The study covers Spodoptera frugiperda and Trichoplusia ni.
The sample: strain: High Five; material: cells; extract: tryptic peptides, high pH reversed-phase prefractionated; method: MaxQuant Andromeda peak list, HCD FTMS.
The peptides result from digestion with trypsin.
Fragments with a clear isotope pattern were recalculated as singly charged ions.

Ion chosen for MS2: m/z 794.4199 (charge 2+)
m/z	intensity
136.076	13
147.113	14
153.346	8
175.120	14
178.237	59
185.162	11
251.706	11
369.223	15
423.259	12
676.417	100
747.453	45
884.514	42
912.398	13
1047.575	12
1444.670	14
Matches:
#1 YYTLYHAPPLPPR (almost certain)
Precursor mass error: +0.4 ppm | Share of listed intensity explained: 63% | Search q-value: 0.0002 | Protein: Sortilin-related receptor (LOC113495973, A0A7E5VR08) | Protein positions: 1811-1823 | Precursor neutral mass: 1586.825 Da | Order not fixed by the main ion series: Y1-L4, P8-L10
Peak labels: 676.417 [y6]; 747.453 [y7]; 884.514 [y8]; 369.223 [y3]; 175.120 [y1]; 136.076 [Y immonium]; 1047.575 [y9]